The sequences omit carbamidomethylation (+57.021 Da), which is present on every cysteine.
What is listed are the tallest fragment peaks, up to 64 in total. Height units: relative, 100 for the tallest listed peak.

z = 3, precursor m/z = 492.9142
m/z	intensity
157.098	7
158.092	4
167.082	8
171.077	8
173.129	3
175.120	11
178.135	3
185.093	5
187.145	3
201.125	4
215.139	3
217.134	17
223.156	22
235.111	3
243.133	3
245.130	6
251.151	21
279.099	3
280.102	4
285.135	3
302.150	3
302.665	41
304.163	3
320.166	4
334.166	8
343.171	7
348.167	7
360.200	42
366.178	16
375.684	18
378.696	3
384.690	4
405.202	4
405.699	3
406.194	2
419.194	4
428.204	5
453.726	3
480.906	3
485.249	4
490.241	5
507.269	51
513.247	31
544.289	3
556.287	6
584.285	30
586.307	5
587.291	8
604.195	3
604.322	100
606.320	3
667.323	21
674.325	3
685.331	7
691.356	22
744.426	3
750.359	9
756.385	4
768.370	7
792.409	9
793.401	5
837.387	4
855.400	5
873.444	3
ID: HIDFATTSPFGGAR [secure, 99%]
PTMs: none
Elemental formula: C66H97N19O20
Share of listed intensity explained: 81%
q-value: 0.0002
Observed mass: 1475.721 Da
Stretches of unproven order: H1-I2, G11-A13
Labelled peaks: {"157.098": "SP-CO internal", "158.092": "y1-NH3", "167.082": "SP-H2O internal", "175.120": "y1", "185.093": "SP internal", "217.134": "PF-CO internal", "223.156": "a2", "245.130": "PF internal", "251.151": "b2", "302.150": "PFG internal", "302.665": "y6++", "334.166": "b6-H2O++", "343.171": "b6++", "348.167": "b3-H2O", "360.200": "y4", "366.178": "b3", "384.690": "b7-H2O++", "428.204": "b8-H2O++", "485.249": "a4", "490.241": "y5-NH3", "507.269": "y5", "513.247": "b4", "556.287": "y11++", "584.285": "b5", "587.291": "y6-NH3", "604.322": "y6", "667.323": "b6-H2O", "674.325": "y7-NH3", "685.331": "b6", "691.356": "y7", "768.370": "b7-H2O", "792.409": "y8", "855.400": "b8-H2O"}

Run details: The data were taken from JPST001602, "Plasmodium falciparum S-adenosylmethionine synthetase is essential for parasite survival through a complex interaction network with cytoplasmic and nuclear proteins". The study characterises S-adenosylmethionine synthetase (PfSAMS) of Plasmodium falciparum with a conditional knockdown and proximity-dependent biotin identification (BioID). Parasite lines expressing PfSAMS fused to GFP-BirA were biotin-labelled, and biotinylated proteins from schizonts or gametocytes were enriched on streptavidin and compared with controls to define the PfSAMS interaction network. The sample: organism: Plasmodium falciparum; strain: NF54; extract: streptavidin pull-down of biotinylated proteins; method: nanoLC-MS/MS Orbitrap Exploris 480 DDA positive mode. Digestion of the proteins employed trypsin. Precursors were fragmented using HCD.